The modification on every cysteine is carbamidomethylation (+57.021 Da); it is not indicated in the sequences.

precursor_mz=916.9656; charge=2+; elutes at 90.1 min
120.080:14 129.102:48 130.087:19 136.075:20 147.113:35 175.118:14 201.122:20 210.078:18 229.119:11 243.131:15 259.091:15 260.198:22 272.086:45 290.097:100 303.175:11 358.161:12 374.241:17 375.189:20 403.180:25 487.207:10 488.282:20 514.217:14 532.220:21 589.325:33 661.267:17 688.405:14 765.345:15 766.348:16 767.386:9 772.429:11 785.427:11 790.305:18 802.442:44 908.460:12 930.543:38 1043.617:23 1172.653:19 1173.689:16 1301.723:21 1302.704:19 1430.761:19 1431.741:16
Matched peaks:
* 147.113 = y1 +K
* 260.198 = y2 +L
* 374.241 = y3 +N
* 488.282 = y4 +N
* 589.325 = y5 +T
* 688.405 = y6 +V
* 802.442 = y7 +N
* 930.543 = y8 +K
* 1043.617 = y9 +L
* 1172.653 = y10 +E
* 1301.723 = y11 +E
* 1430.761 = y12 +E
* 772.429 = y13^2 +L
* 290.097 = b3 +SSD
* 403.180 = b4 +L
* 532.220 = b5 +E
* 661.267 = b6 +E
* 790.305 = b7 +E
* 129.102 = y1-H2O
* 130.087 = y1-NH3
* 785.427 = y7-NH3
* 272.086 = b3-H2O
* 514.217 = b5-H2O
* 375.189 = a4
* 908.460 = precursor-NH3^2
* 201.122 = internal VT
* 229.119 = internal DL
* 259.091 = internal EE
* 358.161 = internal DLE
* 487.207 = internal DLEE
Candidates, best first:
#1 SSDLEEELKNVTNNLK [high, 99%]
Mods: none | Elemental formula: C76H129N21O31 | Theoretical neutral mass: 1831.9163 Da | Matched intensity: 80% | Backbone bonds with an ion: 13 of 15 | Measured neutral mass: 1831.917 Da

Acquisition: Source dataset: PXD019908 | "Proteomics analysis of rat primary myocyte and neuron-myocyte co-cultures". Taxon: Rattus norvegicus. Digestion enzyme: trypsin. Instrument of acquisition: Q Exactive.